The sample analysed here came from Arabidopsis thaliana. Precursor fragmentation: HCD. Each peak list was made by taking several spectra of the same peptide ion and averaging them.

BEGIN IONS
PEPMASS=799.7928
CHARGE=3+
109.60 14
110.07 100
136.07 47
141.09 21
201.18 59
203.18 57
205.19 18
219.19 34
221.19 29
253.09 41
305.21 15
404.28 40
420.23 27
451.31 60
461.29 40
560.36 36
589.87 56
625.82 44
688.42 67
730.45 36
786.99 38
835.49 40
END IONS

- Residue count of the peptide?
  Residue count: 15.

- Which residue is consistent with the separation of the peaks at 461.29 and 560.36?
  Difference 99.07, in line with valine (V) (residue mass 99.07).

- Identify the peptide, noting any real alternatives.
  (itraq8)-VGVQFYHDLIDELLK(itraq8)
Est. probability: 99%

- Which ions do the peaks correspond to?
  y1: 451.31
b1: 404.28
b2: 461.29
b3: 560.36
b4: 688.42
b5: 835.49
b8^2: 625.82
internal HD: 253.09
immonium H: 110.07
immonium Y: 136.07
cleaved tag: 305.21

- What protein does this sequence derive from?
  Beta-D-glucopyranosyl abscisate beta-glucosidase (BGLU18, Q9SE50), residues 136 to 150.

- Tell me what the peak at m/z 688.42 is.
  The signal at m/z 688.42 is annotated b4: the first 4 residues (VGVQ), charge 1+.